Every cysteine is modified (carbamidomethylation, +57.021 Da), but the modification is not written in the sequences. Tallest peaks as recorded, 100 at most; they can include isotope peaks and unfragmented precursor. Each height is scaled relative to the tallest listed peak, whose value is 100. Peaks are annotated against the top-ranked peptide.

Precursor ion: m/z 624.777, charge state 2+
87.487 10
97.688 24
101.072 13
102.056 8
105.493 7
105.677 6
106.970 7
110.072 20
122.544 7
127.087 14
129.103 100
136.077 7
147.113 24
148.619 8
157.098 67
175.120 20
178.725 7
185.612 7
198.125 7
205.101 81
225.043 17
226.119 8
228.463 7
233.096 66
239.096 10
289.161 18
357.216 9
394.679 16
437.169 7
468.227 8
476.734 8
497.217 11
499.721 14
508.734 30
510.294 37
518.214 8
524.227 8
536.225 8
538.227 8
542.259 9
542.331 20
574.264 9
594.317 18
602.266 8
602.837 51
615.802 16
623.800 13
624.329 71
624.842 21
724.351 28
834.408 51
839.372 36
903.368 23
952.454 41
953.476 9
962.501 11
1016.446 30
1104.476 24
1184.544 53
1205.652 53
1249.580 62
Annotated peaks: y1 175.120, y3 289.161, y7(2+) 394.679, y8 903.368, y9 1016.446, y9(2+) 508.734, y10(2+) 574.264, b2 233.096, y7-CH4SO 724.351, y8-CH4SO 839.372, y9-CH4SO(2+) 476.734, y9-H2O(2+) 499.721, a2 205.101, immonium H 110.072
Assignment: TMLDTM(+15.99)NHGGR, high, 99%
Formula: C48H81N17O18S2; Calculated mass: 1247.5387 Da; Explained intensity: 29%; Organism: Enterobacter cloacae; Residues whose order the peaks leave open: T5-H8

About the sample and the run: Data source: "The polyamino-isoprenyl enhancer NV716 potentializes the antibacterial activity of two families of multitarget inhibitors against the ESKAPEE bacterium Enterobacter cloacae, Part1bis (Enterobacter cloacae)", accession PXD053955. The sample was taken from Enterobacter cloacae. Conditions of this sample: strain: ATCC 23355; material: cell lysate; extract: streptavidin enrichment of click-labelled proteins. Proteins were subjected to digestion with trypsin. MS used: Q Exactive Plus. Processing: isotope clusters collapsed and converted to charge 1; other peaks left as measured.